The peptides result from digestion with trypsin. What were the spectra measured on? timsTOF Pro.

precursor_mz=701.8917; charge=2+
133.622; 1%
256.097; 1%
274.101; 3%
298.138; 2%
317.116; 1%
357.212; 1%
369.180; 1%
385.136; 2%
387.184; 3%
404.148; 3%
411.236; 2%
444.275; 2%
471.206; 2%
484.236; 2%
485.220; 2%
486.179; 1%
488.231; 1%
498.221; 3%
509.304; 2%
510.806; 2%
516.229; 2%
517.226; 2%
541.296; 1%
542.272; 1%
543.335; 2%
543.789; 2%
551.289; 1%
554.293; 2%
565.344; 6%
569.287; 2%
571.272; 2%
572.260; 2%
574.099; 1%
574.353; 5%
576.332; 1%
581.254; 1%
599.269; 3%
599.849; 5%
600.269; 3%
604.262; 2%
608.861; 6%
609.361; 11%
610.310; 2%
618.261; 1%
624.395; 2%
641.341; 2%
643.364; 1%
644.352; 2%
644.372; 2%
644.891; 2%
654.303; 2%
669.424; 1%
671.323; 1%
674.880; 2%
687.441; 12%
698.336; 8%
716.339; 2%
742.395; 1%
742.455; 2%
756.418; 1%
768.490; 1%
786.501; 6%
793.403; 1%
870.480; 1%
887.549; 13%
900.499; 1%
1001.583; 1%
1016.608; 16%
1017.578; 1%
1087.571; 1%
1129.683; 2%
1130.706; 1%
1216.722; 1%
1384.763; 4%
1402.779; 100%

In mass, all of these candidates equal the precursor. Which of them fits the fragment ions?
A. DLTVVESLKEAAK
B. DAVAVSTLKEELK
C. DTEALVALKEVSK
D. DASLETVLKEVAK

Pick D, DASLETVLKEVAK.

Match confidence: firm, 99%
Identified fragments: 1402.779 precursor, 1016.608 y9, 887.549 y8, 687.441 y6, 698.336 b7-H2O, 565.344 y10 2+, 608.861 y11 2+, 786.501 y7, 574.353 y5, 599.849 y11-H2O 2+, 599.269 b6-H2O, 498.221 b5-H2O, 387.184 b4, 274.101 b3, 644.372 y12 2+, 516.229 b5, 1129.683 y10, 444.275 y8 2+, 543.789 b10 2+, 716.339 b7, 488.231 a5, 357.212 int. KEV, 256.097 b3-H2O, 768.490 y7-H2O, 1216.722 y11, 669.424 y6-H2O, 369.180 b4-H2O